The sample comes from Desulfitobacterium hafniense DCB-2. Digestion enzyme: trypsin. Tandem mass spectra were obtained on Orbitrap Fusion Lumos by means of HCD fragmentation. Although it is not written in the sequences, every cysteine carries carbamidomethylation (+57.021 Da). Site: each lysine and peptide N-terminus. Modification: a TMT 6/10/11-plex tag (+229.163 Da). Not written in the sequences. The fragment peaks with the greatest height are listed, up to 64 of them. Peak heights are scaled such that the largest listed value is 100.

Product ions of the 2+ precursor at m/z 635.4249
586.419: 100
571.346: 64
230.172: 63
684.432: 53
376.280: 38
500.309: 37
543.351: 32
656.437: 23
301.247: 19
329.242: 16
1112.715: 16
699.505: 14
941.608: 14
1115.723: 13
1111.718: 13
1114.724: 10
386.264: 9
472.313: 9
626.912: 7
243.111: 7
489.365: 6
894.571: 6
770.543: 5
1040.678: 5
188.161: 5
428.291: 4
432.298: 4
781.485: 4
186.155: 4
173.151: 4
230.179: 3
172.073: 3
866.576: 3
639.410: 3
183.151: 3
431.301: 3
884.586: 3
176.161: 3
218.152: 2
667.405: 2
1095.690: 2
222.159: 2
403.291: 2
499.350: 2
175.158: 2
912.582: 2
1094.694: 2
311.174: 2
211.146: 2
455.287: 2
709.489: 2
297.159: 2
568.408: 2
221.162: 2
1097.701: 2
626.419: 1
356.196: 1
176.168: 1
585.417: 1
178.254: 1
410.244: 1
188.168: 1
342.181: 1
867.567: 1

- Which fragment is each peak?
  376.28 [y(1) +K]; 489.37 [y(2) +I]; 586.42 [y(3) +P]; 699.51 [y(4) +L]; 770.54 [y(5) +A]; 884.59 [y(6) +N]; 941.61 [y(7) +G]; 329.24 [b(1) +V]; 386.26 [b(2) +G]; 500.31 [b(3) +N]; 571.35 [b(4) +A]; 684.43 [b(5) +L]; 781.49 [b(6) +P]; 894.57 [b(7) +I]; 568.41 [y(3)-H2O]; 867.57 [y(6)-NH3]; 667.41 [b(5)-NH3]; 301.25 [a(1)]; 472.31 [a(3)]; 543.35 [a(4)]; 656.44 [a(5)]; 866.58 [a(7)]; 626.42 [precursor-H2O(2+)]; 626.91 [precursor-NH3(2+)]; 172.07 [internal-GN]; 183.15 [internal-LP-CO]; 211.15 [internal-LP]; 243.11 [internal-GNA]; 356.20 [internal-GNAL]; 230.17 [cleaved tag]

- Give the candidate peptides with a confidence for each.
  VGNALPIK
Probability: 0.99

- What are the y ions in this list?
  y1, y2, y3, y4, y5, y6 and y7.